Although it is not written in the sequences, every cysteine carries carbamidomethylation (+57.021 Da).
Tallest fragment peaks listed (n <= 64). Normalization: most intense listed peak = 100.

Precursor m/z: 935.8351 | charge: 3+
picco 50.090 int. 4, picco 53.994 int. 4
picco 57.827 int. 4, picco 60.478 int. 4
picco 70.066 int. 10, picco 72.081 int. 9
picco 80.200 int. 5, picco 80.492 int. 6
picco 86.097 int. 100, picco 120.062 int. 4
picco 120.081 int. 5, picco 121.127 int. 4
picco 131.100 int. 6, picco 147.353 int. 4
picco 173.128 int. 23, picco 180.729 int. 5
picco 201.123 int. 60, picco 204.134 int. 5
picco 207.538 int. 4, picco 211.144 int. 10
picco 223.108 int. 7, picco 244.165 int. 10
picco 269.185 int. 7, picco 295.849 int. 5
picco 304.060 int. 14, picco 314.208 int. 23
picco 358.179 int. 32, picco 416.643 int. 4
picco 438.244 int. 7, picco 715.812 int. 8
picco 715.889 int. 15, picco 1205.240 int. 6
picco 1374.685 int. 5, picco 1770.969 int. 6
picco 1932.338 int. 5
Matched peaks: 244.165: y2, 438.244: y4, 201.123: b2, 314.208: b3, 173.128: a2, 211.144: int(IP), 358.179: int(PIM(+15.99)), 70.066: imm(P), 72.081: imm(V), 86.097: imm(L/I), 120.081: imm(F)
Interpretation: SLIPIM(+15.99)PWGSSIINNASINPFVGHPK (prob. 0.60); alternatively another sequence or form (prob. 0.40)

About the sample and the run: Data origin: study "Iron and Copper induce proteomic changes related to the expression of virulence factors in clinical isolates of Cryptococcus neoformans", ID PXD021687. The sample material stems from Cryptococcus neoformans VNI. Cells were broken by bead beating in lysis buffer and the cytoplasmic extract was cleaned on a concentrator gel. Proteins were reduced, alkylated and digested in-gel with trypsin. Label-free nanoLC-MS/MS was run on an EASY-nLC1000 with a Q Exactive HF. enzyme=trypsin. Measurements were performed with Q Exactive HF as the instrument.